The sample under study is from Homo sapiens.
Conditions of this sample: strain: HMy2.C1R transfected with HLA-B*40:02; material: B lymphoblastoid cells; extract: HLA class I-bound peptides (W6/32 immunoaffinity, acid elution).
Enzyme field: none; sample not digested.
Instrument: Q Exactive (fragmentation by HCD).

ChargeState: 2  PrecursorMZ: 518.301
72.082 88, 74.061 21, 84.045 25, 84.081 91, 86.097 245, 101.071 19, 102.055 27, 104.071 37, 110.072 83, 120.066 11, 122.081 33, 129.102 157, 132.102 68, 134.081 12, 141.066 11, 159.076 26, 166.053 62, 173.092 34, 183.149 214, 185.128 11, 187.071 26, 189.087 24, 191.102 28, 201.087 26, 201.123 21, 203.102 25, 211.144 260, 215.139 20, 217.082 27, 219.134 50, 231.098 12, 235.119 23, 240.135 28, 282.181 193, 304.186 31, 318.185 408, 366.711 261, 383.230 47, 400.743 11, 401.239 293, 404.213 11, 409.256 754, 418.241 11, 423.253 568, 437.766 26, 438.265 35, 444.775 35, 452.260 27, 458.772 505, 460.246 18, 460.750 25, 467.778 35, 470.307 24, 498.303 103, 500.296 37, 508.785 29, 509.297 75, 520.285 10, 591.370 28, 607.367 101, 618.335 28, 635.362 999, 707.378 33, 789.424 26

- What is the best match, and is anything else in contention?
  REVIHPLAT (very high, 99%)

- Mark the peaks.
  - 635.36: b5
- 423.25: b7++
- 458.77: b8++
- 318.19: b5++
- 401.24: y4
- 366.71: b6++
- 211.14: int. PL
- 86.10: imm. L/I
- 183.15: int. PL-CO
- 282.18: int. PLA
- 498.30: b4
- 607.37: a5
- 72.08: imm. V
- 110.07: imm. H
- 509.30: prec-H2O++
- 383.23: y4-H2O
- 173.09: y2-H2O
- 304.19: y3
- 191.10: y2
- 618.34: b5-NH3
- 102.06: y1-H2O
- 84.05: imm. E-H2O
- 470.31: a4
- 235.12: int. HP
- 74.06: imm. T
- 120.07: y1
- 185.13: int. LA
- 520.29: y5-H2O

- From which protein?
  STEAP1 protein (STEAP1, Q9UHE8), residues 92 to 100; number of other genes with the same peptide: 1.